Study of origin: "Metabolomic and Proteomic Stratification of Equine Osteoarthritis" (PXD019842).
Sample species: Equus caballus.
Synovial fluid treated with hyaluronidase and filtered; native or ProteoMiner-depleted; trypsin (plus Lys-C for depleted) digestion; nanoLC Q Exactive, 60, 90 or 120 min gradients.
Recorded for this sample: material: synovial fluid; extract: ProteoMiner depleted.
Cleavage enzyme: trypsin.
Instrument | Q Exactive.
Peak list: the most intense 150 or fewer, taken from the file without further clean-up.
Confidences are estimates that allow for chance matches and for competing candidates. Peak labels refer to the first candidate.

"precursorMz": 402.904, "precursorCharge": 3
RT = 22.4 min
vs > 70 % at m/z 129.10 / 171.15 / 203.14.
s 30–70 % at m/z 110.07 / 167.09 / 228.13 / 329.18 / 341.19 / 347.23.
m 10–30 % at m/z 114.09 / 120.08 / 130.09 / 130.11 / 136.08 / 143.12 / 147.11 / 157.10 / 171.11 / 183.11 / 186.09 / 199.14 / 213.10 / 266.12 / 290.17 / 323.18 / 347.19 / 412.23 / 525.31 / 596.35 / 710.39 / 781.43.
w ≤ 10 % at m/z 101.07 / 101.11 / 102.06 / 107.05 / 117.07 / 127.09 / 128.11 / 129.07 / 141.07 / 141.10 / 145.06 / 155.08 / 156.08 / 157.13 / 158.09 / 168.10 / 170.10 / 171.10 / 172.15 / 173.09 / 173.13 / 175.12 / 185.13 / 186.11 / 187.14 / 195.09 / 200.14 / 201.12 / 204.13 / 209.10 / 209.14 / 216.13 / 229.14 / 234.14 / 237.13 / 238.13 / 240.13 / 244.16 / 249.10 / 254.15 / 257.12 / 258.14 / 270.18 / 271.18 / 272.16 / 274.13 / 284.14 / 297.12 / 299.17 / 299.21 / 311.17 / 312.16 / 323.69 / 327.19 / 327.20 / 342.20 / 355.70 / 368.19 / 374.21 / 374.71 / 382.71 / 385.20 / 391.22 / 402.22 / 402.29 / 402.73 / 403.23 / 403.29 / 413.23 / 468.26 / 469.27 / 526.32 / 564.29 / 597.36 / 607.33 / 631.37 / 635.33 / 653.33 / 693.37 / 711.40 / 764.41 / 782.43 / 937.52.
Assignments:
129.10,y1-H2O+
171.15,a2+
341.19,y2+
228.13,VAG internal
110.07,Imm-H
412.23,y3+
781.43,y7+
199.14,b2+
147.11,y1+
710.39,y6+
525.31,y4+
596.35,y5+
130.11,y1-H2O+ isotope
323.18,y2-H2O+
130.09,y1-NH3+
782.43,y7+ isotope
172.15,a2+ isotope
299.17,NAL internal
764.41,y7-NH3+
257.12,ANA internal
342.20,y2+ isotope
711.40,y6+ isotope
597.36,y5+ isotope
391.22,y7++
299.21,a4+
693.37,y6-NH3+
229.14,VAG internal isotope
101.11,Imm-K
413.23,y3+ isotope
355.70,y6++
469.27,y9++
526.32,y4+ isotope
937.52,y9+
270.18,b3+
382.71,y7-NH3++
327.20,b4+
Peptide matches:
1. VVAGVANALAH(+57.02)K (75%)
2. anything else (25%)
Neutral mass: 1205.690 Da